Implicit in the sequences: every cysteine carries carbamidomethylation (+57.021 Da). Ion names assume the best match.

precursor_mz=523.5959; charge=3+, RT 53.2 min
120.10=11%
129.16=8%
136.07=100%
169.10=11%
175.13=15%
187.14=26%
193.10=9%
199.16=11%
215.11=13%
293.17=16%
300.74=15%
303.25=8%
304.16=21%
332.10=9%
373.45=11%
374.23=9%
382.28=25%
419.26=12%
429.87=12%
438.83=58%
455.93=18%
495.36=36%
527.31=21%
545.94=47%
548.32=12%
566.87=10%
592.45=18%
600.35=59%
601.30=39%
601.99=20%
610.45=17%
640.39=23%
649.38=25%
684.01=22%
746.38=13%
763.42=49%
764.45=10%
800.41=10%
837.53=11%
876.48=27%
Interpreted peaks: y1 +R at 175.13, y2 +K at 303.25, y4 +NM at 548.32, y5 +T at 649.38, y6 +N at 763.42, y6++ at 382.28, y7 +L at 876.48, y7++ at 438.83, y7+++ at 293.17, y8++ +L at 495.36, y9++ +T at 545.94, y10++ +E at 610.45, b2 +EG at 187.14, y6-NH3 at 746.38, y7-H2O++ at 429.87, b2-H2O at 169.10, b3-H2O at 332.10, imm(Y) at 136.07, y6 13C at 764.45
Sequences that fit:
* EGYETLLNTNMKR, 99%
Modified residues: none
Monoisotopic mass: 1567.7664 Da
Precursor mass error: -0.4 ppm
Share of listed intensity explained: 58%
Bonds covered: 10 of 12
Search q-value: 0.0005
Observed mass: 1567.766 Da

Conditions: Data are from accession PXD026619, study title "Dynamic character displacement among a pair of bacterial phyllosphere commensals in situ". Organisms in this study: Rhizobium sp. Leaf68 and Sphingomonas sp. Leaf257. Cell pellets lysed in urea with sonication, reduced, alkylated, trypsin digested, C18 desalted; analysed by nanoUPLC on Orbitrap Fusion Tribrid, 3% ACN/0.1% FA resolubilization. The peptides come from proteins digested with trypsin. The peptide ions were fragmented by HCD; the mass spectrometer was Orbitrap Fusion. Fragment masses are of low resolution, good to about 0.5 m/z.